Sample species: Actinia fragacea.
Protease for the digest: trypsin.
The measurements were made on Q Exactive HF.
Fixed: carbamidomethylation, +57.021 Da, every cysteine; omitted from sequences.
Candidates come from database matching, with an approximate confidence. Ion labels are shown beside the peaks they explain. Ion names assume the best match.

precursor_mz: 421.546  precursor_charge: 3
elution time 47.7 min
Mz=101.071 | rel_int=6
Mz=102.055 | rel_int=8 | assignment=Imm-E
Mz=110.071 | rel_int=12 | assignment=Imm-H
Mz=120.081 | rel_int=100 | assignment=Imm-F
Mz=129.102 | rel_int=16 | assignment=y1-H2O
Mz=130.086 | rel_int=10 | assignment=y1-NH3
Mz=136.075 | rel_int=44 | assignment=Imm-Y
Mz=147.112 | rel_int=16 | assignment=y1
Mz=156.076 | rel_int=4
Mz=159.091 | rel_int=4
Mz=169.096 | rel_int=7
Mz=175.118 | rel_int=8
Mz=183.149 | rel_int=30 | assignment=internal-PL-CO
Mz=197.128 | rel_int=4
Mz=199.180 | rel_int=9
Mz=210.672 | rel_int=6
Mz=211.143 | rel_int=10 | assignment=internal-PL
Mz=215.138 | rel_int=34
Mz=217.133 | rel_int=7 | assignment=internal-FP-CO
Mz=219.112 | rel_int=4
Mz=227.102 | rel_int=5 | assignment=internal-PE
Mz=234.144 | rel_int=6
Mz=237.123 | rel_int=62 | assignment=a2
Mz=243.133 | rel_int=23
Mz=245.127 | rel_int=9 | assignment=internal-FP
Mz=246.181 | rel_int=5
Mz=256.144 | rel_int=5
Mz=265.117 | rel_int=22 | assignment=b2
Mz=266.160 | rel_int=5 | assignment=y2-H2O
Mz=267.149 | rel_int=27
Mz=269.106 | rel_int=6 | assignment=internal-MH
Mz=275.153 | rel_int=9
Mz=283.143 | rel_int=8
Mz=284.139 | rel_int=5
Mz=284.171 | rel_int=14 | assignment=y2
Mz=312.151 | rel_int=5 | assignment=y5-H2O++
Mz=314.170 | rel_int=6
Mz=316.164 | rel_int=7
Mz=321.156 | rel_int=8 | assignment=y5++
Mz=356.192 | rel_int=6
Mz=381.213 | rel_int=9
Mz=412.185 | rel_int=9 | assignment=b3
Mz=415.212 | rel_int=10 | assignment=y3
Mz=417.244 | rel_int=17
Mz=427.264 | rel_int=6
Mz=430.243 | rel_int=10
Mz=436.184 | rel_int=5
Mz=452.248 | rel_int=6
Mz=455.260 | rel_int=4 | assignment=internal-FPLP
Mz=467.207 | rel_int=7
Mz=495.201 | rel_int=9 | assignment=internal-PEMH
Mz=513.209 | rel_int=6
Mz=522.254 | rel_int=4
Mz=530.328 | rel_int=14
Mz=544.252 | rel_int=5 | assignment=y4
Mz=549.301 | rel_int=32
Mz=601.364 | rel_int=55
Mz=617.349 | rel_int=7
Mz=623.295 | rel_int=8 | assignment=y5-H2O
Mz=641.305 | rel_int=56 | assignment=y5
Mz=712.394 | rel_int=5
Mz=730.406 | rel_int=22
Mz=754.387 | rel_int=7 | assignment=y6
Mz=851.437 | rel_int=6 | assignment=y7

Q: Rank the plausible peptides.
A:
1. TYFPLPEMHK (prob. 99%)

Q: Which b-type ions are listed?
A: b2 and b3.